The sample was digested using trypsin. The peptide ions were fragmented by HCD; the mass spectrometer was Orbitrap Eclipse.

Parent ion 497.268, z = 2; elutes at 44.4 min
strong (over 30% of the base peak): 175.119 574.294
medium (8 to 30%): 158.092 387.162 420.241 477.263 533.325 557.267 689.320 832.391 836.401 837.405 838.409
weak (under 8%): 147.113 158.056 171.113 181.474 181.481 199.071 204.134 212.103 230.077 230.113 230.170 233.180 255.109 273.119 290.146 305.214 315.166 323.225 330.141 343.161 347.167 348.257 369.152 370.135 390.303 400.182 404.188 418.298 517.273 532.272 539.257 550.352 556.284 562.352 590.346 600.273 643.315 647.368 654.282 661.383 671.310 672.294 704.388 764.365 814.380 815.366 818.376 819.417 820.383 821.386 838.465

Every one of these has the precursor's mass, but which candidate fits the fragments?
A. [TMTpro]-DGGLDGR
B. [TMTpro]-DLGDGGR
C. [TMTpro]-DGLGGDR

Answer: C ([TMTpro]-DGLGGDR). Ion types: b and y; matched: 8 for A, 7 for B and 12 for C.

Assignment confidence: 0.99
Interpreted peaks: 175.119 = y1; 290.146 = y2; 347.167 = y3; 404.188 = y4; 517.273 = y5; 574.294 = y6; 420.241 = b1; 477.263 = b2; 590.346 = b3; 647.368 = b4; 704.388 = b5; 819.417 = b6; 158.092 = y1-NH3; 273.119 = y2-NH3; 330.141 = y3-NH3; 387.162 = y4-NH3; 556.284 = y6-H2O; 557.267 = y6-NH3; 562.352 = a3; 171.113 = int. GL; 230.077 = int. GGD; 343.161 = int. LGGD; 305.214 = tag ion